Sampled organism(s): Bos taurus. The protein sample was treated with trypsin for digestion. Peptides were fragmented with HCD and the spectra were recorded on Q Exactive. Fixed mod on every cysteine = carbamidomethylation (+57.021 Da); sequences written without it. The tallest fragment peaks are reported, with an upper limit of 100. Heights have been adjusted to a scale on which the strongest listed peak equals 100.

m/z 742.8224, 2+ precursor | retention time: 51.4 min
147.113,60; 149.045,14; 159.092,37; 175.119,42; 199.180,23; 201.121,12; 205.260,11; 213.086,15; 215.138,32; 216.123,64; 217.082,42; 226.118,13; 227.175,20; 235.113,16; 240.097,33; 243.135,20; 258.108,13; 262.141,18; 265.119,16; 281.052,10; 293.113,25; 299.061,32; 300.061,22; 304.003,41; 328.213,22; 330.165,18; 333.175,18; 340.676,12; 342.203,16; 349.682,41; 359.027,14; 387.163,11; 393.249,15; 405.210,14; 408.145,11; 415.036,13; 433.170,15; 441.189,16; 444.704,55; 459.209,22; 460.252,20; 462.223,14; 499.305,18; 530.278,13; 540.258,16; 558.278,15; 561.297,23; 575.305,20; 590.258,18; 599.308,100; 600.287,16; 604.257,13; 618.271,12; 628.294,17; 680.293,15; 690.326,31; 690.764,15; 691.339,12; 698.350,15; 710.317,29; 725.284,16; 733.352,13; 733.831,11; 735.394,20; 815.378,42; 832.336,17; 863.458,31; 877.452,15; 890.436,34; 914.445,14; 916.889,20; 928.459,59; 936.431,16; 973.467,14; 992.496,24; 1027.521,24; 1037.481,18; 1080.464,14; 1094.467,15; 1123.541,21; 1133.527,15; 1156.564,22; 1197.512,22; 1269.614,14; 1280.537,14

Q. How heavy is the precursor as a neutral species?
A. 1483.630 Da, obtained as 2 × (m/z − 1.00728).

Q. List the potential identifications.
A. WTCM[+15.9949]TVDLEADK (prob. 99%)

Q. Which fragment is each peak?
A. 147.113 y1, 262.141 y2, 333.175 y3, 462.223 y4, 575.305 y5, 690.326 y6, 890.436 y8, 1037.481 y9, 1197.512 y10, 558.278 y5-NH3, 590.258 y10-H2O++, 1280.537 y11-H2O, 733.831 precursor-H2O++, 159.092 Imm-W

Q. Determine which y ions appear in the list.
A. y1, y2, y3, y4, y5, y6, y8, y9 and y10.